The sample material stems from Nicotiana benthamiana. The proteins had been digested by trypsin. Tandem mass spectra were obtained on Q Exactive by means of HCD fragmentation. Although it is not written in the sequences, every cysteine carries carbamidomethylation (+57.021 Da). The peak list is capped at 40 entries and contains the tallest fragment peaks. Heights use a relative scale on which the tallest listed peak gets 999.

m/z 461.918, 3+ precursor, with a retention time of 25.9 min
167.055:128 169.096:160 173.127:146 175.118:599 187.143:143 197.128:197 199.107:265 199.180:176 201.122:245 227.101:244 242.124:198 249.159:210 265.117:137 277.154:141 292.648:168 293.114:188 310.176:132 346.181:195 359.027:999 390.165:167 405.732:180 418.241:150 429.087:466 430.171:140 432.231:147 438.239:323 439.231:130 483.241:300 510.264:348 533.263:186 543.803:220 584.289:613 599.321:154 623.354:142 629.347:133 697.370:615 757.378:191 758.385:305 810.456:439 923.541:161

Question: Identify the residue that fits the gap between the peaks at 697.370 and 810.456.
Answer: For a gap of 113.086, the match is leucine or isoleucine (L/I), with residue mass 113.084.

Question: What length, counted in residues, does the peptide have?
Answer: The peptide has 12 residues.

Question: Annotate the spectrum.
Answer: {"y1 +R": 175.118, "y3 +NG": 346.181, "y4 +H": 483.241, "y4^2": 242.124, "y5 +T": 584.289, "y5^2": 292.648, "y6 +L": 697.370, "y7 +L": 810.456, "y7^2": 405.732, "y8 +L": 923.541, "y9^2 +Y": 543.803, "y11^3 +PE": 438.239, "b2 +AP": 169.096, "y10-H2O^2": 599.321, "int. PEY": 390.165}

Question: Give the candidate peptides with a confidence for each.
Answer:
#1 APEYLLLTHNGR (0.99)
Probable second peptide in the scan: TRLEQEIATYR/3 at m/z 460.58, with y3 439.231, y4 510.264, y5 623.354, b6 757.378